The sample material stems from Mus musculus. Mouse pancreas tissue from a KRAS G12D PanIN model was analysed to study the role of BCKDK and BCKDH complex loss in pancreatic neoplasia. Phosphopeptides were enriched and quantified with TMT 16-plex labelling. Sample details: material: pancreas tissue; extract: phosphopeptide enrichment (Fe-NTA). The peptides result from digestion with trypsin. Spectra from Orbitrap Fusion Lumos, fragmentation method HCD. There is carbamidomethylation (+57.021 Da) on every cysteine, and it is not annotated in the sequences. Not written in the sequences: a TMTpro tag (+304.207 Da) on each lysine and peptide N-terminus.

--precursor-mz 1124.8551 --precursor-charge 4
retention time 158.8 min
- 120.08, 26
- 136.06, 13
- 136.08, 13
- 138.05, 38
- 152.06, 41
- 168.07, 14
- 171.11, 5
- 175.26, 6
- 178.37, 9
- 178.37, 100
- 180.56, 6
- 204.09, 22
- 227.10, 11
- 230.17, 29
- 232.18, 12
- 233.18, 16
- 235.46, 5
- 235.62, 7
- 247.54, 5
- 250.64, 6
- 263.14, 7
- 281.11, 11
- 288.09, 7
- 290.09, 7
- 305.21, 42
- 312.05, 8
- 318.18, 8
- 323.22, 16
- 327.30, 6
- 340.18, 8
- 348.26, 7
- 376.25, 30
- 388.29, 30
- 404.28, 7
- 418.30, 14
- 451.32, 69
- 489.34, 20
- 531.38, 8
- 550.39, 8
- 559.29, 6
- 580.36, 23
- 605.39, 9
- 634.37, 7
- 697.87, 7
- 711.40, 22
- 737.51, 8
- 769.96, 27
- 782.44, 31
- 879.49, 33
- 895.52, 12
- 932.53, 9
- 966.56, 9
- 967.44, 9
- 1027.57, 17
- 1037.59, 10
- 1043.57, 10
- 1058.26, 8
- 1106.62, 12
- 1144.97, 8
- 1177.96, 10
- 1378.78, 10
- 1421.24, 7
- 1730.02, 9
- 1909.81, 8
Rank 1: ALFQDVQKPSQDEWGKTQEAMEAALAMEK
Confidence: 90%
PTMs: only the fixed ones
Monoisotopic mass: 4495.3873 Da
Explained intensity: 38%
Bond coverage: 13 of 28
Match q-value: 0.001
Neutral mass: 4495.391 Da
Order taken from the database: F3-D5, V6-Q7, P9-E19, A20-E22
Annotation:
451.32	y1
580.36	y2
711.40	y3
782.44	y4
895.52	y5
966.56	y6
1037.59	y7
376.25	b1
489.34	b2
879.49	b5
1106.62	b7
769.96	b8 2+
1043.57	b19 3+
348.26	a1
120.08	F immonium
305.21	intact tag